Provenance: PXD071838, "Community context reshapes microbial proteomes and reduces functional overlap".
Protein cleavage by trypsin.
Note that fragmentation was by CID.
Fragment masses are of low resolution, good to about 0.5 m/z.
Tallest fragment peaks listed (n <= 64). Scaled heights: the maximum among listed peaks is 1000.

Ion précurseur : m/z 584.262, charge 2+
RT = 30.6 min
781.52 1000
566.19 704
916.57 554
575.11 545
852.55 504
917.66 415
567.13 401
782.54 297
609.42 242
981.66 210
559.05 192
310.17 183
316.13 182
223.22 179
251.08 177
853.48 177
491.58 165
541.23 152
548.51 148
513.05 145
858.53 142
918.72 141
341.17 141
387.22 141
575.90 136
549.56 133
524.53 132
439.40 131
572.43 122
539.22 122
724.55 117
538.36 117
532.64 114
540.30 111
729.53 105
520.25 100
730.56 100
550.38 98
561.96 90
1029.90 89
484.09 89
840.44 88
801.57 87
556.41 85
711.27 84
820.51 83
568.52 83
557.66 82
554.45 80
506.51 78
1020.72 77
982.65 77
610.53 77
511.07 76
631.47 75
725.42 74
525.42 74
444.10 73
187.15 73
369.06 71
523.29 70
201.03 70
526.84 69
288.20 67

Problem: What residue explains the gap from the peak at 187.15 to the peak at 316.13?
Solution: The distance between the peaks is 128.98, which fits the residue mass of glutamate (E), 129.04.

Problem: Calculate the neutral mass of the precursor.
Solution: First m/z − 1.00728, then × 2: 1166.509 Da.

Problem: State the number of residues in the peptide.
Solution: 11 residues long.

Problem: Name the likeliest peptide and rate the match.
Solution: ADEAGDGLEYK, 99%

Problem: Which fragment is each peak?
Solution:
310.17,y2
439.40,y3
609.42,y5
724.55,y6
781.52,y7
852.55,y8
981.66,y9
491.58,y9++
187.15,b2
316.13,b3
387.22,b4
444.10,b5
729.53,b8
858.53,b9
369.06,b4-H2O
541.23,b6-H2O
711.27,b8-H2O
840.44,b9-H2O
288.20,a3
575.11,parent-H2O++
610.53,y5 isotope
782.54,y7 isotope
853.48,y8 isotope
982.65,y9 isotope

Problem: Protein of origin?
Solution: Listeria/Bacterioides repeat-containing protein (SAMN02745229_03511, A0A1M6DFM6, Butyrivibrio fibrisolvens), residues 667 to 677.

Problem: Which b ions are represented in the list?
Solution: b2, b3, b4, b5, b8 and b9.

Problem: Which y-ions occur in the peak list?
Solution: y2, y3, y5, y6, y7, y8 and y9.

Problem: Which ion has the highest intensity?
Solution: Peak at m/z 781.52, assigned y7: the last 7 residues (GDGLEYK), charge 1+.